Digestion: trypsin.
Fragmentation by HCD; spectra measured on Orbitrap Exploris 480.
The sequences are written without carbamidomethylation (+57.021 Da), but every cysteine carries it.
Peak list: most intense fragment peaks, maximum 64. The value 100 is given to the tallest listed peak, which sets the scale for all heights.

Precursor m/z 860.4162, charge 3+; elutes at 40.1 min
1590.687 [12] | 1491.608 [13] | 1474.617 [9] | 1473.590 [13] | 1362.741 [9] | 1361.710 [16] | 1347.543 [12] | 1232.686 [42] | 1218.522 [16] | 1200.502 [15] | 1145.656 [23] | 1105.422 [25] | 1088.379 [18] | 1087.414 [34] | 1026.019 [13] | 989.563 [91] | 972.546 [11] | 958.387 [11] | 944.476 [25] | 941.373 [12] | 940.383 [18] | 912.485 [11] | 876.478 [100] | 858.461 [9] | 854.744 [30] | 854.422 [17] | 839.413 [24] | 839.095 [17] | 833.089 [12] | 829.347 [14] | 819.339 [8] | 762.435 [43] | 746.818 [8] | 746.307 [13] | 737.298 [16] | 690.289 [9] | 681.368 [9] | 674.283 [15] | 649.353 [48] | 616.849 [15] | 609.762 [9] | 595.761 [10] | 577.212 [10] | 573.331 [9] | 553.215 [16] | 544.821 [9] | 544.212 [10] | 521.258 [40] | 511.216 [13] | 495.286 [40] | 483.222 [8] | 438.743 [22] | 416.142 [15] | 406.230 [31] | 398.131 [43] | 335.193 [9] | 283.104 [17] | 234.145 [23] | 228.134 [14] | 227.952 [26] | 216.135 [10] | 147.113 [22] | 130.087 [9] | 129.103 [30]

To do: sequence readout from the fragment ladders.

The precursor sits at m/z 860.4162 with charge 3+, so the neutral mass is 2578.227 Da.

y-ion series, C-terminus onward, starting at 19.018 (water plus a proton):
y1 147.113: +128.095 = K
y2 234.145: +87.032 = S
y3 335.193: +101.048 = T
y4 406.230: +71.037 = A
y5 521.258: +115.028 = D
y6 649.353: +128.095 = K
y7 762.435: +113.082 = L/I
y8 876.478: +114.043 = N
y9 989.563: +113.085 = L/I
y ion 1145.656: +156.093 = a gap consistent with R, or G + V
y ion 1232.686: +87.030 = S
Last y ion to whole peptide (MH+): 1346.55 = a stretch of undetermined residues

Start at 1.007 (a proton) and follow the b series from the N-terminus:
b ion 416.142: +415.135 = a stretch of undetermined residues
b ion 829.347: +413.205 = a stretch of undetermined residues
b ion 958.387: +129.040 = E
b ion 1105.422: +147.035 = M(+15.99)
b ion 1218.522: +113.100 = L/I
b ion 1491.608: +273.086 = a stretch of undetermined residues
b ion 1590.687: +99.079 = V

Across the two ladders, b 1218.522 to the complement of y 1232.686: 129.03 = E
Across the two ladders, b 1491.608 to the complement of y 1145.656: 57.02 = G

Together the steps give [415.135 Da][413.205 Da]EM(ox)LESGVLNLKDATSK, with each open stretch written as its mass. I and L are not distinguished.

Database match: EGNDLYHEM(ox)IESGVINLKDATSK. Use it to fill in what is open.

The gap of 415.135 is EGND, calculated 415.134.
The gap of 413.205 is LYH, calculated 413.206.
Total: 2578.222 Da calculated, 2578.227 Da from the precursor.

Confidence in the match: 99%
Marked peaks:
129.10,y1-H2O
130.09,y1-NH3
147.11,y1
216.14,y2-H2O
228.13,int IN
234.15,y2
283.10,b3-H2O
335.19,y3
398.13,b4-H2O
406.23,y4
416.14,b4
438.74,y8^2
495.29,y9^2
511.22,b5-H2O
521.26,y5
544.21,b9-H2O^2
544.82,y10^2
553.22,b9^2
573.33,y11^2
577.21,int YHEM(ox)
609.76,b10^2
616.85,y12^2
649.35,y6
674.28,b11^2
681.37,y13^2
737.30,b13-H2O^2
746.31,b13^2
762.44,y7
829.35,b7
854.42,precursor-H2O^3
854.74,precursor-NH3^3
858.46,y8-H2O
876.48,y8
912.49,y17-CH4SO^2
940.38,b8-H2O
941.37,b8-NH3
944.48,y17^2
958.39,b8
972.55,y9-NH3
989.56,y9
1026.02,y18^2
1087.41,b9-H2O
1105.42,b9
1145.66,y11
1200.50,b10-H2O
1218.52,b10
1232.69,y12
1347.54,b11
1473.59,b13-H2O
1491.61,b13
1590.69,b14